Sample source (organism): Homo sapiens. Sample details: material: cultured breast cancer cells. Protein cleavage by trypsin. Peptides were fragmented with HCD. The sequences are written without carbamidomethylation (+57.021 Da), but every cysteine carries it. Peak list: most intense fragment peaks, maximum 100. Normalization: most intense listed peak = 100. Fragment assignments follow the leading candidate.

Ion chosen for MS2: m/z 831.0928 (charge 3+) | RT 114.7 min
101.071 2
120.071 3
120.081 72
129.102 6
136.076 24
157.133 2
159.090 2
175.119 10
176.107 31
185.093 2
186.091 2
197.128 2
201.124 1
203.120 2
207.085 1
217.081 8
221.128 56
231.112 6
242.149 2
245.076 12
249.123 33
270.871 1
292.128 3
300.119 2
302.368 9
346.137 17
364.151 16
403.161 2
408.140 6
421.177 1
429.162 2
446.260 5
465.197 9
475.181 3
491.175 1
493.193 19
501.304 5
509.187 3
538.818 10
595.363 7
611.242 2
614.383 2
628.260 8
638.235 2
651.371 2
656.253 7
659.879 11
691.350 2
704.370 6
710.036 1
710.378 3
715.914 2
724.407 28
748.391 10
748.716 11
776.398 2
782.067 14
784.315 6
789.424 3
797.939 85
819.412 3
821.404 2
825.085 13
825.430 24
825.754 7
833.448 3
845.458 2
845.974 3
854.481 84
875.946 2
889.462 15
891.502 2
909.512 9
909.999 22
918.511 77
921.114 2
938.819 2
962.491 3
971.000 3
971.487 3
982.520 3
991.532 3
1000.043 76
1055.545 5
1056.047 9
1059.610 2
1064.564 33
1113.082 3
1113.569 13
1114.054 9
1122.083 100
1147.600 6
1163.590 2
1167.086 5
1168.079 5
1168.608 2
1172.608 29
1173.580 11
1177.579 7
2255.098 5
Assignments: 101.071 [imm(Q)] | 120.081 [imm(F)] | 136.076 [imm(Y)] | 175.119 [y1] | 217.081 [int(TD)] | 221.128 [a2] | 231.112 [b2-H2O] | 242.149 [int(QL)] | 245.076 [int(DE)] | 249.123 [b2] | 292.128 [int(YQ)] | 346.137 [b3-H2O] | 364.151 [b3] | 408.140 [int(DEY)] | 446.260 [y8 2+] | 465.197 [a4] | 475.181 [b4-H2O] | 493.193 [b4] | 501.304 [y9-H2O 2+] | 509.187 [int(TDEY)] | 538.818 [y10 2+] | 595.363 [y11 2+] | 628.260 [a5] | 651.371 [y12-NH3 2+] | 656.253 [b5] | 659.879 [y12 2+] | 724.407 [y13 2+] | 748.391 [y19 3+] | 782.067 [y20 3+] | 784.315 [b6] | 789.424 [y14-NH3 2+] | 797.939 [y14 2+] | 825.085 [prec-H2O 3+] | 845.974 [y15-NH3 2+] | 854.481 [y15 2+] | 909.512 [y16-H2O 2+] | 909.999 [y16-NH3 2+] | 918.511 [y16 2+] | 991.532 [y17-NH3 2+] | 1000.043 [y17 2+] | 1056.047 [y18-NH3 2+] | 1059.610 [y10-NH3] | 1064.564 [y18 2+] | 1113.082 [y19-H2O 2+] | 1113.569 [y19-NH3 2+] | 1122.083 [y19 2+] | 1163.590 [y20-H2O 2+] | 1172.608 [y20 2+]
Top candidate: FTDEYQLFEELGKGAFSVVRR
How sure: firm
Modified residues: none
Chemical formula: C114H171N29O34
Calculated mass: 2490.2543 Da
Bond coverage: 13 of 20
Species: Homo sapiens
Precursor neutral mass: 2490.257 Da
Residues whose order the peaks leave open: G12-K13, G14-R20